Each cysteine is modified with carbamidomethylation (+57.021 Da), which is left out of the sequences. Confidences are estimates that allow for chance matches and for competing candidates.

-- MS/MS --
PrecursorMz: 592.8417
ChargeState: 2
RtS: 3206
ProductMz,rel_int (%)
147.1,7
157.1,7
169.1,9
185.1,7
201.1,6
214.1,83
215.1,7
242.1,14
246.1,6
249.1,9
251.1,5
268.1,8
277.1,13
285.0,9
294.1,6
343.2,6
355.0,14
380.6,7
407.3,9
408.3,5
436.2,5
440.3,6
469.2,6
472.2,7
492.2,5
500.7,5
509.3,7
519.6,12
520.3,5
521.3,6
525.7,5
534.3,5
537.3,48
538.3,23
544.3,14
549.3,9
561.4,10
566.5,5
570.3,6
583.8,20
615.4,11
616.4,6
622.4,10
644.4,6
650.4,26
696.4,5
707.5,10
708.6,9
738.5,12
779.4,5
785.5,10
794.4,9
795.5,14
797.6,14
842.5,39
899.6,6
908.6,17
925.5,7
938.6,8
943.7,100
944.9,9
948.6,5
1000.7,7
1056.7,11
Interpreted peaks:
943.7 → y8
214.1 → a2
537.3 → b5
538.3 → b5 iso1
583.8 → p-18^2
242.1 → b2
519.6 → y4 or b5-18
1056.7 → y9
794.4 → b7
147.1 → y1
925.5 → y8-18
294.1 → y2
Best match: KIHTGEKPFK (tentative, 50%); KLHTGEKPFK (tentative, 50%)
I/L variants: identical fragment masses.

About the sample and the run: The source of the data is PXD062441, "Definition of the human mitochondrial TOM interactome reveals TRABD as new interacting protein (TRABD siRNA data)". Sample organism: Homo sapiens. Experimental condition: strain: HEK293 Flp-In T-REx; material: whole cell lysate; medium: SILAC DMEM high glucose with 10% dialyzed FBS; time: 72 h after siRNA transfection; silac mix: TRABD siRNA versus non-targeting siRNA. enzyme=trypsin. Instrument = Orbitrap Ascend; fragmentation = HCD. MS2 resolution: low (0.5 m/z tolerance).